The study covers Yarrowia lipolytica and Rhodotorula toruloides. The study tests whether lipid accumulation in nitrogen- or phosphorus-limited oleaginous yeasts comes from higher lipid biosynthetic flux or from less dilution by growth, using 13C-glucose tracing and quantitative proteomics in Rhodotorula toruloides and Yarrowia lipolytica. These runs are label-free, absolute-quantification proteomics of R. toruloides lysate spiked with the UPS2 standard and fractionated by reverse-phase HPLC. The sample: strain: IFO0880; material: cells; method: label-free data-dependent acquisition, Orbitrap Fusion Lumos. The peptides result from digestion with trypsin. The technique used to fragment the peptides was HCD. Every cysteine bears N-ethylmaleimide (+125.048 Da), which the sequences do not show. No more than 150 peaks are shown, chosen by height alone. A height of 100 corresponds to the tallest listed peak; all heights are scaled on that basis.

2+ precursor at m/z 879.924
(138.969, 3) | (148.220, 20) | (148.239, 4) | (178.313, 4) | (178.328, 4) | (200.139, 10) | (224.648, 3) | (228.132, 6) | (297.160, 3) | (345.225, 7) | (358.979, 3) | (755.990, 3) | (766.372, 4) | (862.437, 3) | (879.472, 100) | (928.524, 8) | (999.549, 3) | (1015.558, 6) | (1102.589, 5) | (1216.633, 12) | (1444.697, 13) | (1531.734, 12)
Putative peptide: NLSCGGSSGGEGALVGLR (90%)
Modified residues: only the fixed ones; Bond coverage: 7 of 17; Neutral mass: 1757.833 Da; Residues whose order the peaks leave open: N1-L2, G9-V15, G16-R18
Fragment assignments: 200.139 a2, 228.132 b2, 297.160 b3-H2O, 345.225 y3, 766.372 y16++, 928.524 y10, 1015.558 y11, 1102.589 y12, 1216.633 y14, 1444.697 y15, 1531.734 y16